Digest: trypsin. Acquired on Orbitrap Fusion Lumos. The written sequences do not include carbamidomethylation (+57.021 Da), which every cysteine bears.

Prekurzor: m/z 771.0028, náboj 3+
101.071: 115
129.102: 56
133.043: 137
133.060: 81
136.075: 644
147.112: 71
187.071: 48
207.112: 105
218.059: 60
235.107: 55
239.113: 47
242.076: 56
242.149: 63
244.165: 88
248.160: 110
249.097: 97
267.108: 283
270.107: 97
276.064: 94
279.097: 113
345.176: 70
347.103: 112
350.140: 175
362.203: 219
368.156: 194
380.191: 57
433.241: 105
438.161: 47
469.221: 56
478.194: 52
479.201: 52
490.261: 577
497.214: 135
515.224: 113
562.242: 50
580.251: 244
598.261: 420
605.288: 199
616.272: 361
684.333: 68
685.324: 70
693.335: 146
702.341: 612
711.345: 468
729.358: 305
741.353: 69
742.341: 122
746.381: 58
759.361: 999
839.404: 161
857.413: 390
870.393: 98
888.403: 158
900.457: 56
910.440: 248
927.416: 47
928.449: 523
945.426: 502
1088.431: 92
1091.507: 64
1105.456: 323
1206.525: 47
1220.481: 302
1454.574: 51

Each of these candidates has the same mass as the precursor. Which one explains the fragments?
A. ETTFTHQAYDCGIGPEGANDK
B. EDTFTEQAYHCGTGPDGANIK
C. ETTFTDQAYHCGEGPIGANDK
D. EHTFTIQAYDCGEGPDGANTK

D; EHTFTIQAYDCGEGPDGANTK. b and y ions that find a matching peak: 3 for A, 1 for B, 3 for C and 21 for D.

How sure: 99%
Ions assigned: 759.361 y8, 136.075 imm Y, 702.341 y7, 490.261 y5, 928.449 b8, 945.426 y10, 711.345 b6-H2O, 598.261 b5-H2O, 857.413 b7, 616.272 b5, 1105.456 y11, 729.358 b6, 1220.481 y12, 267.108 b2, 910.440 b8-H2O, 362.203 y3, 605.288 y6, 368.156 b3, 839.404 b7-H2O, 888.403 y9, 133.043 imm C(cam), 497.214 b4-H2O, 742.341 y8-NH3, 101.071 imm Q, 279.097 int(YD), 515.224 b4, 347.103 int(CGE), 248.160 y2, 433.241 y4, 207.112 int(AY-CO), 870.393 y9-H2O, 249.097 b2-H2O, 270.107 int(GPD), 276.064 int(DC), 1088.431 y11-NH3, 147.112 y1, 345.176 y3-NH3, 741.353 y8-H2O, 684.333 y7-H2O, 1091.507 b9, 242.149 int(IQ), 218.059 int(CG), 900.457 a8, 129.102 y1-H2O, 235.107 int(AY), 478.194 int(QAYD), 1454.574 y14, 187.071 int(GE), 927.416 y10-H2O, 239.113 a2